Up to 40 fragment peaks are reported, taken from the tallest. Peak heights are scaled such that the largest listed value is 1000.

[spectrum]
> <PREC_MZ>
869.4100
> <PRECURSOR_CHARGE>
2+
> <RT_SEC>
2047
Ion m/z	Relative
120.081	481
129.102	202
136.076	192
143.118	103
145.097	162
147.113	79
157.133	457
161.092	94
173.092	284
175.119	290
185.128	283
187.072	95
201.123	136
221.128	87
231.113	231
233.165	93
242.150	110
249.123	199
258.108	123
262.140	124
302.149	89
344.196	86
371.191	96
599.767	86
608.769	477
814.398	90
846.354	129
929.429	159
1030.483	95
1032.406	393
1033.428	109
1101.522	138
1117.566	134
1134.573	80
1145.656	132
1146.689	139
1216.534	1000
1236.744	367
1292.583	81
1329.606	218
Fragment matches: 161.092 [y2], 262.140 [y3], 185.128 [b2], 242.150 [b3], 371.191 [b4], 814.398 [b8], 929.429 [b9], 1030.483 [b10], 1101.522 [b11], 1216.534 [b12], 608.769 [b12 2+], 1329.606 [b13], 599.767 [b12-H2O 2+], 157.133 [a2], 145.097 [int(TA-CO)], 173.092 [int(TA)], 187.072 [int(GE)], 221.128 [int(FT-CO)], 231.113 [int(FT-H2O)], 249.123 [int(FT)], 258.108 [int(GEA)], 120.081 [immonium F]
Suggested sequence: AIGEAKDEDTADIFTAA
Confidence: 0.99
Mods: none
Calculated monoisotopic mass: 1736.8105 Da
Share of listed intensity explained: 64%

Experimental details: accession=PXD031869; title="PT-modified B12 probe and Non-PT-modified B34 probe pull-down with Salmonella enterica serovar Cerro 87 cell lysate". Derived from Salmonella enterica subsp. enterica serovar Cerro. Experimental condition: strain: Cerro 87; material: cell lysate pull-down; medium: LB; treatment: PT-modified DNA probe B12 pull-down. Protease used: trypsin. The instrument used was Q Exactive.